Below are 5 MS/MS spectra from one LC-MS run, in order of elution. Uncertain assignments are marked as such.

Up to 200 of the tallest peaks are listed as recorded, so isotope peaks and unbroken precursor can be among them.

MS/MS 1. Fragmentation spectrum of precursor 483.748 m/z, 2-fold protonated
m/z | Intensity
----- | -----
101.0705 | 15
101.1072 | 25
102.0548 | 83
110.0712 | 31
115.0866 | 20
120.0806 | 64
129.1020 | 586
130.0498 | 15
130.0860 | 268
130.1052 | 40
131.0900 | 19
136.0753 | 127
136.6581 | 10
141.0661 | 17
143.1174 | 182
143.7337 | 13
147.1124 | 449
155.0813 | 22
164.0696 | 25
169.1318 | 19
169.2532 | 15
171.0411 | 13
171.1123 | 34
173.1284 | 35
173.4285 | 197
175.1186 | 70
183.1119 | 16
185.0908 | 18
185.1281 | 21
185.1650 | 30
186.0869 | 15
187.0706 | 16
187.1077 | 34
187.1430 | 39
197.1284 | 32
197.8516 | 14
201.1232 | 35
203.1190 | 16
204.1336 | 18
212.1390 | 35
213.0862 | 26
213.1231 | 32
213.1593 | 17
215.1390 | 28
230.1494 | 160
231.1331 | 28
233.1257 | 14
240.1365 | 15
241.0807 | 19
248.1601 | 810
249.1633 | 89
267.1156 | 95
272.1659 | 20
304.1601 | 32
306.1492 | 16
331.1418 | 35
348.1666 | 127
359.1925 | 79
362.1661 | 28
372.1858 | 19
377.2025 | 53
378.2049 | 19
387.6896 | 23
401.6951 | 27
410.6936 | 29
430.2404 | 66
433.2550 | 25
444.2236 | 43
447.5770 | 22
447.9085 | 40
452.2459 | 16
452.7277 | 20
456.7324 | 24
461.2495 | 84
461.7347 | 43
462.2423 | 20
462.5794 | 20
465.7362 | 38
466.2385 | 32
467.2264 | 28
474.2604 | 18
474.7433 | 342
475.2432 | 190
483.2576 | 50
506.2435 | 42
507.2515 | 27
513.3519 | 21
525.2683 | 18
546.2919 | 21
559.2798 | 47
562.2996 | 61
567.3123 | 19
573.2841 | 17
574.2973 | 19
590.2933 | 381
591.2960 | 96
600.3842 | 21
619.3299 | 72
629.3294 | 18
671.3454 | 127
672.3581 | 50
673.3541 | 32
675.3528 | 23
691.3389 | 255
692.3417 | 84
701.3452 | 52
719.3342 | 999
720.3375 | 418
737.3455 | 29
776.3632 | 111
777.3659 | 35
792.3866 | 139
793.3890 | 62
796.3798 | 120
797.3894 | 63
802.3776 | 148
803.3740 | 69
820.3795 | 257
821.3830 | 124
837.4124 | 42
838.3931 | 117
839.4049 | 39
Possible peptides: {"[+27.9949]-YRIEETK": "fairly confident, 85%"}
Mods: formylation on the N-terminus
Annotation: 101.1072 imm K; 102.0548 imm E; 129.1020 y1-H2O; 130.0860 y1-NH3; 130.1052 y1-H2O iso1; 131.0900 y1-NH3 iso1; 136.0753 imm Y; 147.1124 y1; 164.0696 a1; 230.1494 y2-H2O; 231.1331 y2-NH3; 248.1601 y2; 249.1633 y2 iso1; 331.1418 b2-NH3; 348.1666 b2; 359.1925 y3-H2O; 377.2025 y3; 378.2049 y3 iso1; 401.6951 b6-H2O^2+; 410.6936 b6^2+; 433.2550 a3; 444.2236 b3-NH3; 461.2495 b3; 474.7433 prec-H2O^2+; 475.2432 prec-H2O^2+ iso1; 506.2435 y4; 507.2515 y4 iso1; 562.2996 a4; 590.2933 b4; 591.2960 b4 iso1; 619.3299 y5; 691.3389 a5; 692.3417 a5 iso1; 719.3342 b5; 720.3375 b5 iso1; 792.3866 a6; 793.3890 a6 iso1; 802.3776 b6-H2O; 803.3740 b6-H2O iso1; 820.3795 b6; 821.3830 b6 iso1

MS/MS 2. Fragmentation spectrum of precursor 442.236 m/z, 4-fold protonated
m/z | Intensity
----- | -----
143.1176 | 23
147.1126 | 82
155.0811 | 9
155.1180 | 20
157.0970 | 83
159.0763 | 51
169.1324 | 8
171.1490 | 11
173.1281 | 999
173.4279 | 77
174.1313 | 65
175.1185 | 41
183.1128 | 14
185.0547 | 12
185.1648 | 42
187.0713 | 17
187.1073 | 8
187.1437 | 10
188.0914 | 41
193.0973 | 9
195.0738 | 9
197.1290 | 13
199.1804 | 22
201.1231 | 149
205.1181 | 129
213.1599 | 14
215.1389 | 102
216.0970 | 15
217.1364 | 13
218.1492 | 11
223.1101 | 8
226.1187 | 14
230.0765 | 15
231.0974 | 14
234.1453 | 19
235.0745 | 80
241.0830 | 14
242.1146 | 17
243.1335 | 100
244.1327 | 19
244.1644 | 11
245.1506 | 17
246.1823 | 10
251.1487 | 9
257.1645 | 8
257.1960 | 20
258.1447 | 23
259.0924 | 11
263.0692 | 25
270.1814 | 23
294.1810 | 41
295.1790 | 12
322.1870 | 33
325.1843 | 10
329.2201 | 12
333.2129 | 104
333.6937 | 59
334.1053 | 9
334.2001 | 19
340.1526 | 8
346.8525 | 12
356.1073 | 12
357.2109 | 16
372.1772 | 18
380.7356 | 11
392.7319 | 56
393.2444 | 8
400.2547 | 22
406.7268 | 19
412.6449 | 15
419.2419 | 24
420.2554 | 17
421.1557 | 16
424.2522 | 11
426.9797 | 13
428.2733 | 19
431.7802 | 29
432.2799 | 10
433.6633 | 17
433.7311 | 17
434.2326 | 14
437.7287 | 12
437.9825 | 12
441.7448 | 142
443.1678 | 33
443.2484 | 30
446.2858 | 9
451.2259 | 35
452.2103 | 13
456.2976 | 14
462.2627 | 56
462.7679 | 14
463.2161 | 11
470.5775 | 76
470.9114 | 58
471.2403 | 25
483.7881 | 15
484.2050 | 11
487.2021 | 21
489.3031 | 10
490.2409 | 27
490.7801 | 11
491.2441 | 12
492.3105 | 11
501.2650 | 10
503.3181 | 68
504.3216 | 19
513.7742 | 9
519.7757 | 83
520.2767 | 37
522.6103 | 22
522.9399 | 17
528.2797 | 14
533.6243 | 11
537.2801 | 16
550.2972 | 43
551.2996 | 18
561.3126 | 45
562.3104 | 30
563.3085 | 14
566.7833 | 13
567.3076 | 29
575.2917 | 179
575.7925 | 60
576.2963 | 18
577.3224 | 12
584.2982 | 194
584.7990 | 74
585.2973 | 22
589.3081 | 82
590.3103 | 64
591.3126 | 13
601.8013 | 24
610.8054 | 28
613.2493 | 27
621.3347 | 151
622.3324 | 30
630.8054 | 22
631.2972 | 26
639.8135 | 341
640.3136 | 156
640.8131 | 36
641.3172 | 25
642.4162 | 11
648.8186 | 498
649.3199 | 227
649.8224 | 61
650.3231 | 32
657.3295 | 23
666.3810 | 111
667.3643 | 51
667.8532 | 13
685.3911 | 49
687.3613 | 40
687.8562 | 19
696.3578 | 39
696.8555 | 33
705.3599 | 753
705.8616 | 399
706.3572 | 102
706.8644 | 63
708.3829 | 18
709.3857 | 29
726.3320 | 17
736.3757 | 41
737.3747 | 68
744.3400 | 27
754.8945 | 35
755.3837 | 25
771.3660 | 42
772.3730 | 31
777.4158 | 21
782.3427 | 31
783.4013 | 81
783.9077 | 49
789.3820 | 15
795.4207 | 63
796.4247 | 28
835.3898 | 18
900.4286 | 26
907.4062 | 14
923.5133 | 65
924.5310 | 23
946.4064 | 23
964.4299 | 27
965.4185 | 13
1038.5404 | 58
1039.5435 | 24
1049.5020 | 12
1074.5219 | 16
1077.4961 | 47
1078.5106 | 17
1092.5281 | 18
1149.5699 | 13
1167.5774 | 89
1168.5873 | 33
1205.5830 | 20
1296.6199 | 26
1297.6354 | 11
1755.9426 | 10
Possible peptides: {"TVGVIEEDKEYGIKK[+58.0055]": "tentative, 55%", "TVGVIEEDKEYGIK[+58.0055]K": "doubtful, 20%"}
The fragments leave the site open.
Annotation (top candidate): 157.0970 int(VG); 173.1281 a2; 174.1313 a2 iso1; 183.1128 b2-H2O; 185.1648 int(VI-CO); 187.1073 y1-H2O; 188.0914 y1-NH3; 201.1231 b2; 205.1181 y1; 213.1599 int(VI); 215.1389 y3-NH3^2+; 231.0974 int(EE-CO); 241.0830 int(EE-H2O); 243.1335 int(IE); 258.1447 b3; 259.0924 int(EE); 270.1814 int(GVI); 325.1843 y5-NH3^2+; 329.2201 a4; 333.2129 y2; 333.6937 y5^2+; 346.8525 y8^3+; 357.2109 b4; 372.1772 int(IEE); 437.7287 prec-H2O^4+; 437.9825 prec-NH3^4+; 462.2627 y7^2+; 462.7679 y7^2+ iso1; 463.2161 int(EYGI); 470.5775 y11^3+; 470.9114 y11^3+ iso1; 487.2021 int(IEED); 503.3181 y4; 504.3216 y4 iso1; 519.7757 y8^2+; 520.2767 y8^2+ iso1; 522.6103 y13^3+; 522.9399 y13^3+ iso1; 575.2917 y9-H2O^2+; 575.7925 y9-H2O^2+ iso1; 576.2963 y9-H2O^2+ iso2; 584.2982 y9^2+; 584.7990 y9^2+ iso1; 585.2973 y9^2+ iso2; 589.3081 prec^3+; 639.8135 y10-H2O^2+; 640.3136 y10-H2O^2+ iso1; 640.8131 y10-H2O^2+ iso2; 641.3172 y10-H2O^2+ iso3; 648.8186 y10^2+; 649.3199 y10^2+ iso1; 649.8224 y10^2+ iso2; 650.3231 y10^2+ iso3; 666.3810 y5; 696.3578 y11-H2O^2+; 696.8555 y11-H2O^2+ iso1; 705.3599 y11^2+; 705.8616 y11^2+ iso1; 706.3572 y11^2+ iso2; 706.8644 y11^2+ iso3; 754.8945 y12^2+; 777.4158 y6-H2O; 783.4013 y13^2+; 783.9077 y13^2+ iso1; 795.4207 y6; 796.4247 y6 iso1; 923.5133 y7; 1038.5404 y8; 1039.5435 y8 iso1; 1149.5699 y9-H2O; 1167.5774 y9; 1168.5873 y9 iso1; 1296.6199 y10

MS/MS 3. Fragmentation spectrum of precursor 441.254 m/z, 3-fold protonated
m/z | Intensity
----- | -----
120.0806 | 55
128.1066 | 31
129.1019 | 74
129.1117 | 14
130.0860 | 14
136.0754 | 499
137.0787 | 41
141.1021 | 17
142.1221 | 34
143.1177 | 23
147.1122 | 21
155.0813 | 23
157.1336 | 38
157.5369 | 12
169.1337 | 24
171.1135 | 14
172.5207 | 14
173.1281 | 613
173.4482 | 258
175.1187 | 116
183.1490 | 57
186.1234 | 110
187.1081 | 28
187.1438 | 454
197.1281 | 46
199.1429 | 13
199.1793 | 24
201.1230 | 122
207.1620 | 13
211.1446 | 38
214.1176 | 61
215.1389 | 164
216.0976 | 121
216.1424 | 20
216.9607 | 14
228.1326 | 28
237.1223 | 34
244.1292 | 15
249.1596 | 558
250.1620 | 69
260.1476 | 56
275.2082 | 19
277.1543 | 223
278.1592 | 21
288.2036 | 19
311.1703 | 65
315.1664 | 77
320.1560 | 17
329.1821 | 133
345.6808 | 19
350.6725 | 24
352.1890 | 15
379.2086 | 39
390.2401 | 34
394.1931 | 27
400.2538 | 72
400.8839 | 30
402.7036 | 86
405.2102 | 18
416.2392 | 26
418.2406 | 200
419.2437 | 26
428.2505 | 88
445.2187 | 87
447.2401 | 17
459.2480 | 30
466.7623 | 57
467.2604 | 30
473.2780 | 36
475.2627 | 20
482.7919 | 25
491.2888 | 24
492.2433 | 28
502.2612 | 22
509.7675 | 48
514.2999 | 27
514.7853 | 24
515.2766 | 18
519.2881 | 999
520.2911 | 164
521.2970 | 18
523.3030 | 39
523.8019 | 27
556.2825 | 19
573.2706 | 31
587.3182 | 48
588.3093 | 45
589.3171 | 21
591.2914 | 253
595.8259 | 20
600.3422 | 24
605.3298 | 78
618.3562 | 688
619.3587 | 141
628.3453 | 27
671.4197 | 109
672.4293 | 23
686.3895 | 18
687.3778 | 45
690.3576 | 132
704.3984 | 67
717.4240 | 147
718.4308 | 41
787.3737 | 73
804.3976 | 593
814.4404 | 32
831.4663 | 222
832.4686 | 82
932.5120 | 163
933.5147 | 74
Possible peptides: {"LYLTNVVTGK[+58.0055]R": "leaning, 75%"}
Annotation: 129.1117 imm R; 136.0754 imm Y; 137.0787 imm Y iso1; 173.1281 int(VT-CO); 175.1187 y1; 186.1234 int(NV-CO); 187.1438 int(LT-CO); 197.1281 int(LT-H2O); 199.1429 int(VV); 201.1230 int(VT); 214.1176 int(NV); 215.1389 int(LT); 216.0976 int(TN); 216.1424 int(LT) iso1; 244.1292 int(GK[+58.0055]); 249.1596 a2; 250.1620 a2 iso1; 260.1476 y4^2+; 277.1543 b2; 278.1592 b2 iso1; 311.1703 int(LTN-H2O); 315.1664 int(TNV); 329.1821 int(LTN); 390.2401 b3; 416.2392 y7^2+; 418.2406 y3; 419.2437 y3 iso1; 428.2505 int(LTNV); 466.7623 y8^2+; 467.2604 y8^2+ iso1; 473.2780 b4-H2O; 491.2888 b4; 492.2433 int(YLTN); 502.2612 y4-NH3; 514.2999 y9-H2O^2+; 514.7853 y9-NH3^2+; 519.2881 y4; 520.2911 y4 iso1; 521.2970 y4 iso2; 523.3030 y9^2+; 523.8019 y9^2+ iso1; 587.3182 b5-H2O; 595.8259 y10-H2O^2+; 600.3422 y5-H2O; 605.3298 b5; 618.3562 y5; 619.3587 y5 iso1; 686.3895 b6-H2O; 704.3984 b6; 717.4240 y6; 718.4308 y6 iso1; 814.4404 y7-NH3; 831.4663 y7; 832.4686 y7 iso1; 932.5120 y8; 933.5147 y8 iso1

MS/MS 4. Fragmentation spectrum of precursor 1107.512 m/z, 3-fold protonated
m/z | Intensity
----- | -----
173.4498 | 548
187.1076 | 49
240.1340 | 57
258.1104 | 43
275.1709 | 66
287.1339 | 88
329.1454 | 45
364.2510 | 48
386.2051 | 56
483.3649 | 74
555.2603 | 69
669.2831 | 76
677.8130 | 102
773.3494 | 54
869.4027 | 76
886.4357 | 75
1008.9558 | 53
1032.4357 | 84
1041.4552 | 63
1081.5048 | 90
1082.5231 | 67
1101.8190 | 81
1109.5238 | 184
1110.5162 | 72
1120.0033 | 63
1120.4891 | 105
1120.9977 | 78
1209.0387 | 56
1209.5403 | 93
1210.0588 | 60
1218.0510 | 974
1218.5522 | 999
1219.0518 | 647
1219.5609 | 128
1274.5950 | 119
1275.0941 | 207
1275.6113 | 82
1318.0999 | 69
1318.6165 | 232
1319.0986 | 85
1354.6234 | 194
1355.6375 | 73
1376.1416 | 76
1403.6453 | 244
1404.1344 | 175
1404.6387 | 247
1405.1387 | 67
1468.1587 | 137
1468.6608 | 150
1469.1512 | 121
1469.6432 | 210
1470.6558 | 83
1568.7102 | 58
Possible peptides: {"VSAQEGNSLPVSAFSDYVDGSTPSGSS[+27.9949]AYEKR": "doubtful, 10%", "VSAQEGNSLPVSAFSDYVDGSTPSGS[+27.9949]SAYEKR": "doubtful, 10%", "VSAQEGNSLPVSAFSDYVDGSTPS[+27.9949]GSSAYEKR": "doubtful, 10%"}
The fragments leave the site open.
Annotation (top candidate): 187.1076 b2; 240.1340 b3-H2O; 258.1104 int(QE); 287.1339 int(SAQ); 329.1454 int(AQE); 386.2051 b4; 555.2603 y10^2+; 669.2831 b7-NH3; 677.8130 y13^2+; 773.3494 b8; 869.4027 b9-NH3; 886.4357 b9; 1032.4357 y19-NH3^2+; 1101.8190 prec-NH3^3+; 1109.5238 y10; 1120.0033 y21^2+; 1209.0387 y23-H2O^2+; 1209.5403 y23-NH3^2+; 1218.0510 y23^2+; 1218.5522 y23^2+ iso1; 1219.0518 y23^2+ iso2; 1219.5609 y23^2+ iso3; 1274.5950 y24^2+; 1275.0941 y24^2+ iso1; 1318.0999 y25^2+; 1354.6234 y13; 1355.6375 y13 iso1; 1403.6453 y27^2+; 1468.1587 y28^2+; 1468.6608 y28^2+ iso1; 1469.1512 y28^2+ iso2; 1469.6432 y28^2+ iso3; 1568.7102 y15

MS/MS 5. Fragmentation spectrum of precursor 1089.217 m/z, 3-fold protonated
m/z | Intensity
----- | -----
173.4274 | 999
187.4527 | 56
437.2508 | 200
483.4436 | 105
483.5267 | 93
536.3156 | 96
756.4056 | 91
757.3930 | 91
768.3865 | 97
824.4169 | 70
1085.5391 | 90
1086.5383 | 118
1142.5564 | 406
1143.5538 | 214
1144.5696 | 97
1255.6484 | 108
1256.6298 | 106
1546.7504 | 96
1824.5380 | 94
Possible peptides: {"SVLEGDPHALLEAMAIAGYAIGSNQGYVYVR picked at isotope +1": "fairly confident, 90%"}
Mods: none
Annotation: 437.2508 y3; 536.3156 y4; 756.4056 y6; 824.4169 b16^2+; 1085.5391 y9; 1086.5383 y9 iso1; 1142.5564 y10; 1143.5538 y10 iso1; 1255.6484 y11; 1546.7504 y14

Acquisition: Recorded for this sample: material: cell lysate; treatment: vehicle (DMSO); time: 4 h. Protease used: trypsin. Analysis was carried out on Orbitrap Fusion.